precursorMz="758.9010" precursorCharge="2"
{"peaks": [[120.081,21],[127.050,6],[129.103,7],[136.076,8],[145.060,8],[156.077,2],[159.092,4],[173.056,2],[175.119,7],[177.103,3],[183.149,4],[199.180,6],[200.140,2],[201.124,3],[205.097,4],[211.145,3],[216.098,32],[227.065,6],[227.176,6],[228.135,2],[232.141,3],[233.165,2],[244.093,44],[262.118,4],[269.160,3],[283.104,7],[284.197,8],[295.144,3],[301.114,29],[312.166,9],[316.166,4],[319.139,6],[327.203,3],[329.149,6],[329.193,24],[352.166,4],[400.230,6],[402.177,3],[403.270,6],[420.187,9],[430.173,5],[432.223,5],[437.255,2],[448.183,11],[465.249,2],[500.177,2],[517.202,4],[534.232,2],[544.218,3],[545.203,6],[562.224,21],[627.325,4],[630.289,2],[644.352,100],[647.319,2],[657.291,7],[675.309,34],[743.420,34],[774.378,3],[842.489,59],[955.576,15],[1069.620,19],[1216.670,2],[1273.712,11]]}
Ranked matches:
#1 (cam)-DAGFNIVVPFAPGR (65%)
#2 D(cam)AGFNIVVPFAPGR (20%)
#3 something unlisted (15%)
Source protein: Catalase-peroxidase (katG, A0AA44WD45)
Observed mass: 1515.787 Da
Peaks accounted for (top candidate):
175.119 → y1
232.141 → y2
329.193 → y3
400.230 → y4
644.352 → y6
743.420 → y7
842.489 → y8
955.576 → y9
1069.620 → y10
1273.712 → y12
173.056 → b1
244.093 → b2
301.114 → b3
448.183 → b4
562.224 → b5
675.309 → b6
774.378 → b7
312.166 → y3-NH3
627.325 → y6-NH3
283.104 → b3-H2O
430.173 → b4-H2O
544.218 → b5-H2O
545.203 → b5-NH3
145.060 → a1
216.098 → a2
420.187 → a4
534.232 → a5
647.319 → a6
177.103 → GF-CO internal
200.140 → NI-CO internal
205.097 → GF internal
228.135 → NI internal
262.118 → FN internal
316.166 → PFA internal
319.139 → GFN internal
327.203 → NIV internal
432.223 → GFNI internal
120.081 → imm F

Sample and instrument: This one is from Verticillium dahliae JR2. Mycelium grown 5 days in potato dextrose medium; protein extraction, GFP-Trap agarose pull-down, chloroform-methanol extraction, trypsin digest with RapiGest, StageTip cleanup; nanoLC-MS/MS on Q Exactive HF (HCD), MaxQuant/Perseus label-free analysis. Conditions of this sample: strain: JR2; material: mycelium; medium: potato dextrose medium; time: 5 days growth; extract: GFP-Trap pull-down eluate. enzyme=trypsin. Mass spectrometer used: Q Exactive HF. Fragment m/z values are singly charged equivalents where a charge could be assigned, and as recorded otherwise.